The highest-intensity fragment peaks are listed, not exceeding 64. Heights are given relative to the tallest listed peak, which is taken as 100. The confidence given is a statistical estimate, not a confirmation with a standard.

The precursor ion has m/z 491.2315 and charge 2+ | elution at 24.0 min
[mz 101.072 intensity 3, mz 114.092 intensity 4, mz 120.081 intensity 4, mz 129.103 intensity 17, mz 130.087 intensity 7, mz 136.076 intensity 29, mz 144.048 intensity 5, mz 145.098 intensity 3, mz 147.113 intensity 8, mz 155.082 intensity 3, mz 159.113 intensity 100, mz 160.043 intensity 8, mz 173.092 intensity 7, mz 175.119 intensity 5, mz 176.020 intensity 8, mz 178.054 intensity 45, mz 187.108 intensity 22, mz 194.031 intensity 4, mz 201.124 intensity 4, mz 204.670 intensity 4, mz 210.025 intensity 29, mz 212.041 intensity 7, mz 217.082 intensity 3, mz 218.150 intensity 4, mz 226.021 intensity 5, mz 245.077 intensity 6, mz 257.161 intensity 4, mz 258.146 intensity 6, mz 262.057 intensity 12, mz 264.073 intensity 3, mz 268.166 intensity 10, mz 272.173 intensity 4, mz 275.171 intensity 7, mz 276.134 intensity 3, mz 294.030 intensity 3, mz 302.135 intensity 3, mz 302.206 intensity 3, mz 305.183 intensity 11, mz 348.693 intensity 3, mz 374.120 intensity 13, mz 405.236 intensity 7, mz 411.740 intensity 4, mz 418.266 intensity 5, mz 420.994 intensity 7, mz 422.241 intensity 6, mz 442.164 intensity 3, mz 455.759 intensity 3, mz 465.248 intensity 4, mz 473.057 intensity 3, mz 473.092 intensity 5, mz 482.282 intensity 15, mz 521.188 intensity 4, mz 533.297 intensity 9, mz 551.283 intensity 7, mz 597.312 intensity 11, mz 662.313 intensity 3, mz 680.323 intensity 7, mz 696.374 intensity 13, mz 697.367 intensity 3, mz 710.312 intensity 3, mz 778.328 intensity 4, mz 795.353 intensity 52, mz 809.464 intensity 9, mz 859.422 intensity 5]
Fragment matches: a(2) at 159.11 | y(6) at 795.35 | b(2) at 187.11 | y(1)-H2O at 129.10 | int. DEE at 374.12 | y(1) at 147.11 | y(4) at 551.28 | y(2) at 275.17 | y(5) at 680.32 | y(1)-NH3 at 130.09 | y(3) at 422.24 | y(2)-NH3 at 258.15 | immonium F at 120.08 | y(6)-NH3 at 778.33 | int. DEEF at 521.19 | y(2)-H2O at 257.16 | b(3) at 302.14 | immonium Q at 101.07 | y(5)-H2O at 662.31
Candidates, best first:
1) SVDEEFQK - 0.99
Calculated mass: 980.4451 Da | Precursor error: +3.4 ppm | Matched intensity: 44% | Protein: Transcription initiation factor IIE subunit beta (GTF2E2, P29084) | Protein's organism: Homo sapiens | Precursor neutral mass: 980.448 Da | Peptide ends: one end was not made by the enzyme | Order not fixed by the main ion series: S1-V2

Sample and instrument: Species of origin: Homo sapiens. Experimental condition: strain: NB4; material: cells; extract: neutravidin pulldown of biotinylated proteins; method: BioID, label-free DDA, Q Exactive HF-X. Digest: trypsin. Fragmentation mode: HCD.